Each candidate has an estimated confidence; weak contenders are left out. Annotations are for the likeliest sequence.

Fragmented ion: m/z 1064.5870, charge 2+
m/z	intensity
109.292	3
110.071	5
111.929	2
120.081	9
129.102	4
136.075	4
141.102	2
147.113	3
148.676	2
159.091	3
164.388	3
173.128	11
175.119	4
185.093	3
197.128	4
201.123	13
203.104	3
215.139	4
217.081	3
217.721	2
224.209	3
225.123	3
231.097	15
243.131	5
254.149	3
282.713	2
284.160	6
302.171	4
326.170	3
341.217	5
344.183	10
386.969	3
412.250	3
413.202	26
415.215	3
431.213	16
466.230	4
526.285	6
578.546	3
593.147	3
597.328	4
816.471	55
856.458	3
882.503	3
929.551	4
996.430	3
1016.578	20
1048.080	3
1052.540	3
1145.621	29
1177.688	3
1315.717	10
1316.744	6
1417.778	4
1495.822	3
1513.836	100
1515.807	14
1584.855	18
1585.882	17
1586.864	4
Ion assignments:
175.119 → y1
816.471 → y7
929.551 → y8
1016.578 → y9
1145.621 → y10
1315.717 → y12
1513.836 → y14
1584.855 → y15
201.123 → b2
302.171 → b3
431.213 → b4
1495.822 → y14-H2O
284.160 → b3-H2O
413.202 → b4-H2O
526.285 → b5-H2O
597.328 → b6-H2O
173.128 → a2
197.128 → int PV
203.104 → int TE-CO
215.139 → int IT
217.081 → int ES
225.123 → int EI-H2O
231.097 → int TE
243.131 → int EI
326.170 → int ITE-H2O
344.183 → int ITE
415.215 → int TEIA
120.081 → Imm-F
Ranking:
#1 SITEIAPTGIESLPVNFALR (high)
Modifications: none
Theoretical neutral mass: 2127.1576 Da
Mass error: +0.9 ppm
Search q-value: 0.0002
Neutral mass: 2127.159 Da

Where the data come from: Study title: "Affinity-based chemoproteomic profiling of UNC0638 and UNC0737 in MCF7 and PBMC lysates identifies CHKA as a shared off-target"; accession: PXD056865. Source species: Homo sapiens. Affinity-based chemoproteomics was used to find protein targets of the G9a/GLP inhibitor UNC0638 and its inactive control UNC0737. A biotinylated UNC0638 analogue on streptavidin beads enriched binders from MCF7 or PBMC lysates pre-incubated with DMSO, UNC0638 or UNC0737 as competitors. Conditions of this sample: strain: MCF7; material: whole cell lysate; extract: affinity pull-down on immobilised UNC0965 (biotinylated UNC0638). The enzyme used for digestion was trypsin. Mass spectrometer: Q Exactive. These are deconvoluted peaks, so an ion of higher charge, the precursor included, can appear at its 1+ m/z.